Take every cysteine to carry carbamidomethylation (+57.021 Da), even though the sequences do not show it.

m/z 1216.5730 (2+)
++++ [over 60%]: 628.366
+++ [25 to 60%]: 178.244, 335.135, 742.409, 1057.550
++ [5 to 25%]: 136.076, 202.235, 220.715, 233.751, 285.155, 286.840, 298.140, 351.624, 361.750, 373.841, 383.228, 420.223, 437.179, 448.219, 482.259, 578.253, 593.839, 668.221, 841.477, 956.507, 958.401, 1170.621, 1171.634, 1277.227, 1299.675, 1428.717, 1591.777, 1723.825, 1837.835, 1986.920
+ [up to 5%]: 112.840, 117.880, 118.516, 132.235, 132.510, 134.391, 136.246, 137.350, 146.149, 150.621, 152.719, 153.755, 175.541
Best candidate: YGNLFDMYEEITDVNPGE[Methyl]LAK (80%)
Peak annotations: 628.366: y6; 335.135: b3; 742.409: y7; 1057.550: y10; 1428.717: y13; 841.477: y8; 420.223: a4; 1591.777: y14; 448.219: b4; 136.076: Imm-Y; 956.507: y9; 298.140: int. PGE[Methyl]; 1299.675: y12; 1837.835: y16; 482.259: int. PGE[Methyl]LA; 285.155: int. GNL

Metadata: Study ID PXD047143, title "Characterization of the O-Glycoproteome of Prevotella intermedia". The material is from Prevotella intermedia ATCC 25611 = DSM 20706. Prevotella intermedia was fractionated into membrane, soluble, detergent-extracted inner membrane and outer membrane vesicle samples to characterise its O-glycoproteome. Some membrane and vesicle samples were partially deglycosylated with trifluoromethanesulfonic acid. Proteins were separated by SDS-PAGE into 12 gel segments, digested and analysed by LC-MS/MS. Proteolysis was carried out with trypsin. Recorded on Orbitrap Fusion Lumos.